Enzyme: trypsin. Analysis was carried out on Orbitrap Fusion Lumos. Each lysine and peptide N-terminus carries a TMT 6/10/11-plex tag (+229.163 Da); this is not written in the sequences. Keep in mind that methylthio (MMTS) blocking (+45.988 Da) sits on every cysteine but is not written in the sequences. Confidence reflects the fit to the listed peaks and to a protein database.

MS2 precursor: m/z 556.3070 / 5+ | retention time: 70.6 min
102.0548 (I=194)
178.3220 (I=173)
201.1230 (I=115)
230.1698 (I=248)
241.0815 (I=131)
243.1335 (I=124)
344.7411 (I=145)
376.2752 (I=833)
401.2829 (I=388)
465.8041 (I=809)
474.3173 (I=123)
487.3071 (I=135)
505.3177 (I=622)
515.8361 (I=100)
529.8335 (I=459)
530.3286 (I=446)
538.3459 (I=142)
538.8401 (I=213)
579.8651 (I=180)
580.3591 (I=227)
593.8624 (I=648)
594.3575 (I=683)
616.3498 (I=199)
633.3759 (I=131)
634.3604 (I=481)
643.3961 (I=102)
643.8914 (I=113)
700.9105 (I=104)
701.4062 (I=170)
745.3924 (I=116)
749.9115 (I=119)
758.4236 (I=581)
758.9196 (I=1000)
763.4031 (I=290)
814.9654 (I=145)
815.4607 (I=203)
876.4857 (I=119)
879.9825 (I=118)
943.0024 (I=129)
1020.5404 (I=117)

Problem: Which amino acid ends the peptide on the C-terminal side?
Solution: Lysine, i.e. K.

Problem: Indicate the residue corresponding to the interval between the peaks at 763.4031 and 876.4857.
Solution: The observed gap, 113.0826, agrees with the residue mass of leucine or isoleucine (L/I), 113.0841.

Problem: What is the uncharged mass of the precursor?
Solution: M = (m/z − 1.00728) × 5 = 2776.499 Da.

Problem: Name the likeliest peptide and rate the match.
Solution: TKLEQQVDDLEGSLEQ[+0.9840]EK
Match probability: 0.95

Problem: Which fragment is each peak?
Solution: imm. E (102.05); internal-SL (201.12); whole tag (230.17); internal-LE (243.13); b2^2 (344.74); y1 (376.28); b3^2 (401.28); b4^2 (465.80); y2-H2O (487.31); y2 (505.32); b5^2 (529.83); b6^2 (593.86); y3-H2O (616.35); y3 (634.36); b7^2 (643.40); b8^2 (700.91); b8^2 isotope (701.41); y4-H2O (745.39); b9-NH3^2 (749.91); b9^2 (758.42); b9^2 isotope (758.92); y4 (763.40); b10^2 (814.97); b10^2 isotope (815.46); y5 (876.49); b13-NH3^2 (943.00); y7 (1020.54)

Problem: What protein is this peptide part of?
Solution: Myosin-4 (Myh4, Q5SX39), residues 1029 to 1046 (not unique: other genes encoding it, 1).

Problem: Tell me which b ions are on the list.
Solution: b2, b3, b4, b5, b6, b7, b8, b9 and b10.